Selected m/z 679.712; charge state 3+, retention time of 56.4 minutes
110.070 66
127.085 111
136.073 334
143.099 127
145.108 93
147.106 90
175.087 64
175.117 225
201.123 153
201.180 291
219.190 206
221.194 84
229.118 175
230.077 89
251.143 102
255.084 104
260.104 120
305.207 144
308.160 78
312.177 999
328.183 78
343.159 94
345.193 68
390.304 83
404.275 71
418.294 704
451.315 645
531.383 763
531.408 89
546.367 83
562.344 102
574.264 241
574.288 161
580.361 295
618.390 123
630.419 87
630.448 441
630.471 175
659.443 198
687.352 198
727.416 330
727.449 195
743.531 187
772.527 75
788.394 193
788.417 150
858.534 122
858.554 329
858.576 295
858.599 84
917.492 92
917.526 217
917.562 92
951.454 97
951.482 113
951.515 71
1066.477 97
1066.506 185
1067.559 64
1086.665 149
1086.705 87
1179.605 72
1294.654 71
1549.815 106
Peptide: [+304.2054]-LLVLDIDYTLFDHR
How sure: 99%
Elemental formula: C88[13C]7H149N22[15N]O26
Monoisotopic mass: 2036.1249 Da
Peak identities: 312.177 [y2], 531.383 [b2], 418.294 [b1], 630.448 [b3], 136.073 [imm. Y], 858.554 [b5], 574.264 [y4], 175.117 [y1], 687.352 [y5], 788.394 [y6], 743.531 [b4], 1066.506 [y8], 229.118 [internal LD], 201.123 [internal LD-CO], 1086.665 [b7], 951.482 [y7], 390.304 [a1], 328.183 [internal VLD], 110.070 [imm. H]

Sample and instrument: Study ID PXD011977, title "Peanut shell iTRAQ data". Sample species: Arachis hypogaea. The sample: run type: fraction series; material: shell; extract: high-pH reversed-phase peptide fraction; itraq channels: mixed treatment conditions. The digesting enzyme was trypsin. Acquired on TripleTOF 5600.